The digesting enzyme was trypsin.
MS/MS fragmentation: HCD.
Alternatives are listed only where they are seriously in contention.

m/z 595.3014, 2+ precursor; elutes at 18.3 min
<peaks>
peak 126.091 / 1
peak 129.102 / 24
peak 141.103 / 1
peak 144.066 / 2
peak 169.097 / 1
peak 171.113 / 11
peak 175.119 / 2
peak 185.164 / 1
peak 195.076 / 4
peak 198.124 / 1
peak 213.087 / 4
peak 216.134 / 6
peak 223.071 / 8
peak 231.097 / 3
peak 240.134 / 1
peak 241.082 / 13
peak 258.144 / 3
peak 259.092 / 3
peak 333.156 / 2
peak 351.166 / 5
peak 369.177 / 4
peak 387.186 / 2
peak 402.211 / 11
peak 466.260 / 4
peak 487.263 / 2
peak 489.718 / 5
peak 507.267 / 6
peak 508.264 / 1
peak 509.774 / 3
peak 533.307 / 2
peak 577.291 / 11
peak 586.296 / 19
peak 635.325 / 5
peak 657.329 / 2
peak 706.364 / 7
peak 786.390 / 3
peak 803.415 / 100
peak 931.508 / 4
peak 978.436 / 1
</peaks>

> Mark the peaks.
internal PA-CO = 141.103, a1 = 144.066, internal PA = 169.097, y1 = 175.119, internal SK-H2O = 198.124, internal SK = 216.134, a2 = 231.097, b2-H2O = 241.082, b2 = 259.092, internal GQF = 333.156, b3-H2O = 369.177, b3 = 387.186, y7++ = 402.211, y8++ = 466.260, y4 = 507.267, y9++ = 509.774, p-H2O++ = 586.296, y5 = 635.325, y6 = 706.364, y7-NH3 = 786.390, y7 = 803.415, y8 = 931.508

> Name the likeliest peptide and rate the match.
(ac)-ESKPAQGQFR
Estimated confidence: 99%

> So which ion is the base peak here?
That peak, m/z 803.415, is y7: the last 7 residues (PAQGQFR), charge 1+.

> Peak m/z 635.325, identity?
The ion observed at m/z 635.325 is y5. It represents the last 5 residues (QGQFR), charge 1+.